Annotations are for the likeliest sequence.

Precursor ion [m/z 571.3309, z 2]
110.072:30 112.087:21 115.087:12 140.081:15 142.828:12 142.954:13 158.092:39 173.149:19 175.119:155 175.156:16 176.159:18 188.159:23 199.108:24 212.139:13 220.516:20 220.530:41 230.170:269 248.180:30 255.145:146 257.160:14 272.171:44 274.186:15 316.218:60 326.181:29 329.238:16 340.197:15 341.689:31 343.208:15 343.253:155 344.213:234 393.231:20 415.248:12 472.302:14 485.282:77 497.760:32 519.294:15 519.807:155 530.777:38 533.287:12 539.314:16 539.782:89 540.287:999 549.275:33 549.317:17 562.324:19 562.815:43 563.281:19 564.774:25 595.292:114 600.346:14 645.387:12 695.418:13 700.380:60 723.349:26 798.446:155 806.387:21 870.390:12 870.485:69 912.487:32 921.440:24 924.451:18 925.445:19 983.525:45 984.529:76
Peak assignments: y1 at 175.119, y2 at 272.171, y3 at 343.208, y5++ at 257.160, y6 at 600.346, y8 at 798.446, b1 at 344.213, b5 at 700.380, b7 at 870.485, y1-NH3 at 158.092, y2-NH3 at 255.145, y3-NH3 at 326.181, a1 at 316.218, parent-H2O++ at 562.324, parent-NH3++ at 562.815, immonium R-NH3 at 112.087, whole tag at 230.170
Rank 1: (+229.16)-NPTSAVAPR, probability 99%
Chemical formula: C46[13C]4H85N14[15N]O15; Calculated mass: 1140.6454 Da; Error: +1.6 ppm; Matched intensity: 36%; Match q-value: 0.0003; Observed mass: 1140.647 Da; Residues whose order the peaks leave open: P2-T3

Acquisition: The sample was prepared from Oceanidesulfovibrio marinus. Cells lysed by sonication in 8 M urea; reduced, alkylated, trypsin digested; TMT labelled, pooled; high-pH reverse-phase fractionation; nanoLC-MS/MS on Q Exactive Plus, NSI positive mode, data-dependent acquisition. Recorded for this sample: run type: fraction series; strain: CS1; material: cells. Cleavage enzyme: trypsin. The peptide ions were fragmented by HCD; the mass spectrometer was Q Exactive Plus.